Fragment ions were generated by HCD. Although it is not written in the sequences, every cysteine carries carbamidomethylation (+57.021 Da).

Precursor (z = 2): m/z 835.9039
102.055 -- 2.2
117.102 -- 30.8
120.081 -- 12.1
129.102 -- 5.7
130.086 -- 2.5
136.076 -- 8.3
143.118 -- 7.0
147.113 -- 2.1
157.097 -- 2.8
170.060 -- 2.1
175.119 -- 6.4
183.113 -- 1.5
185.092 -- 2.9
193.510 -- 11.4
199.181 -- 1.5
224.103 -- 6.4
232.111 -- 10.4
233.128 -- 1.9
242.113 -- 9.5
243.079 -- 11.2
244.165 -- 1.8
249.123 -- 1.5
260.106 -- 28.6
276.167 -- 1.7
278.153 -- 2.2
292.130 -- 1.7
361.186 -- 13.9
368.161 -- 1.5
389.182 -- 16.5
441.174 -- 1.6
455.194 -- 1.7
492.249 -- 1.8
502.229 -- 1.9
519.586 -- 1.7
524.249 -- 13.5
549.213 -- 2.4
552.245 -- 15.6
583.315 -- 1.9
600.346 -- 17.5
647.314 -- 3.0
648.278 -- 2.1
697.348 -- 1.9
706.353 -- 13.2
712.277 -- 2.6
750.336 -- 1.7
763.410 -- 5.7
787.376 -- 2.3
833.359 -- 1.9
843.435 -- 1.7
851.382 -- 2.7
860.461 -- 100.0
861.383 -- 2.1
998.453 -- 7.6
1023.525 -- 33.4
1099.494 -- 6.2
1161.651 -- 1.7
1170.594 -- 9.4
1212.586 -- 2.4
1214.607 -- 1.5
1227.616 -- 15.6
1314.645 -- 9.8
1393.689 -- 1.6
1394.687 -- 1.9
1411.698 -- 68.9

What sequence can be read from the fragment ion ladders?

The 2+ precursor ion, m/z 835.9039, has neutral mass 1669.793 Da.

From a start of water plus a proton (19.018), the y ions read from the C-terminal end:
y1 175.119: +156.101 = R
y2 276.167: +101.048 = T
y ion 600.346: +324.179 = an unread stretch
y ion 763.410: +163.064 = Y
y ion 860.461: +97.051 = P
y ion 1023.525: +163.064 = Y
y ion 1170.594: +147.069 = F
y ion 1227.616: +57.022 = G
y ion 1314.645: +87.029 = S
y ion 1411.698: +97.053 = P
Remaining mass between the last y ion and MH+: 259.10 = a gap that may be C(+57.02) + V, or M + Q (this step gives no order)

We read the b series from the N-terminus, starting from a proton (1.007):
b2 260.106: +259.099 = a gap that may be C(+57.02) + V, or M + Q (this step gives no order)
b ion 648.278: +388.172 = an unread stretch

The steps fix <259.099>PSGFYPY<324.179>TR, where a mass stands for residues that they leave open.

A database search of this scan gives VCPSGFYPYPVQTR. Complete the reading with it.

The gap of 259.099 is VC(cam), calculated 259.099.
The gap of 324.179 is PVQ, calculated 324.180.
The peptide's calculated mass is 1669.792 Da.

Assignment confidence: 0.99
Ion assignments:
* 175.119 = y(1)
* 276.167 = y(2)
* 600.346 = y(5)
* 763.410 = y(6)
* 860.461 = y(7)
* 1023.525 = y(8)
* 1170.594 = y(9)
* 1227.616 = y(10)
* 1314.645 = y(11)
* 1411.698 = y(12)
* 706.353 = y(12)++
* 260.106 = b(2)
* 648.278 = b(6)
* 583.315 = y(5)-NH3
* 843.435 = y(7)-NH3
* 1393.689 = y(12)-H2O
* 697.348 = y(12)-H2O++
* 232.111 = a(2)
* 157.097 = internal PS-CO
* 185.092 = internal PS
* 224.103 = internal PSG-H2O
* 242.113 = internal PSG
* 292.130 = internal SGF
* 368.161 = internal GFY
* 389.182 = internal PSGF
* 455.194 = internal SGFY
* 552.245 = internal PSGFY
* 120.081 = immonium F
* 136.076 = immonium Y
* 1394.687 = y(12)-H2O 13C